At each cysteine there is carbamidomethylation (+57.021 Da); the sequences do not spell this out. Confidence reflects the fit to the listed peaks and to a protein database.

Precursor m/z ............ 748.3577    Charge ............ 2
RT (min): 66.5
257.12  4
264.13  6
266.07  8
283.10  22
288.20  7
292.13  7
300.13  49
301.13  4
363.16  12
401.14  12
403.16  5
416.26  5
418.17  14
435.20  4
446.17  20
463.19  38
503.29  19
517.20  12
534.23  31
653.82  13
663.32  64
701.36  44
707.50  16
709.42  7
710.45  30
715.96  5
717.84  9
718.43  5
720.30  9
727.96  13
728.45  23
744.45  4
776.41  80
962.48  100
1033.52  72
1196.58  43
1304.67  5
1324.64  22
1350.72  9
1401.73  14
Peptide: (+43.01)-QQYAWLCSQLR (0.99)
Modified residues: carbamylation on the N-terminus | Molecular formula: C65H98N20O19S | Calculated monoisotopic mass: 1494.7038 Da | Intensity explained: 73% | Protein match: eEF1A lysine and N-terminal methyltransferase (METTL13, Q8N6R0) | Protein's organism: Homo sapiens | Observed mass: 1494.701 Da
Assigned peaks: 283.10 b(2)-17; 288.20 y(2); 292.13 internal QY; 300.13 b(2); 363.16 internal QYA; 416.26 y(3); 435.20 a(3); 446.17 b(3)-17; 463.19 b(3); 503.29 y(4); 517.20 b(4)-17; 534.23 b(4); 653.82 y(10)-18^2+; 663.32 y(5); 720.30 b(5); 776.41 y(6); 962.48 y(7); 1033.52 y(8); 1196.58 y(9); 1324.64 y(10)

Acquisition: The sample derives from Homo sapiens. Sample details: strain: BT-474; material: cultured breast cancer cells; extract: full proteome, hydrophilic strong anion exchange fractionation; fraction: 3. The digesting enzyme was trypsin. Precursors were fragmented using HCD.